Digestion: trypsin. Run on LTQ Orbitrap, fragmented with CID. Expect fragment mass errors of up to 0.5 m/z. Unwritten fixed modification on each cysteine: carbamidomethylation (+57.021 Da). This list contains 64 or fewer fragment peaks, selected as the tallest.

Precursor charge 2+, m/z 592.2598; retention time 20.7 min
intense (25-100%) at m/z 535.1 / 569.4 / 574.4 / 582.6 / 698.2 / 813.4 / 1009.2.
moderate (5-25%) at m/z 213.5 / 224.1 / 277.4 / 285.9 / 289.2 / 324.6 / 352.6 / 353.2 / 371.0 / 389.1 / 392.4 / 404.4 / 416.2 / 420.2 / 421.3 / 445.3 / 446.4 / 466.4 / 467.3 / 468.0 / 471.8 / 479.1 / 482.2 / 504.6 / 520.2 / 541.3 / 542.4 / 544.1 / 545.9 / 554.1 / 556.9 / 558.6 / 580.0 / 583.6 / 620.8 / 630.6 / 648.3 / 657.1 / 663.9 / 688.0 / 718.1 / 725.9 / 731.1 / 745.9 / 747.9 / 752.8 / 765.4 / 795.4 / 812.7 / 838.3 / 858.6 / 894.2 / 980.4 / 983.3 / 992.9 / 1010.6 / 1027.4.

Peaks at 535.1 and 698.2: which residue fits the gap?
The interval measures 163.1 and matches tyrosine (Y), residue mass 163.1.

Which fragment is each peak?
y2 +NR = 289.2 | y3 +M = 420.2 | y4 +D = 535.1 | y5 +Y = 698.2 | y6 +D = 813.4 | y8 +GI = 983.3 | b4 = 371.0 | b9 = 1009.2 | b4-H2O = 353.2 | b5-H2O = 468.0

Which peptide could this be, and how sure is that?
  EAGIDYDMNR (99%)

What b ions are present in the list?
b4 and b9.

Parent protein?
Dihydroxy-acid dehydratase (ilvD, A0A2T5IPE6), residues 283 to 292.

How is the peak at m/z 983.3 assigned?
The ion at m/z 983.3 is y8, corresponding to the last 8 residues (GIDYDMNR), charge 1+.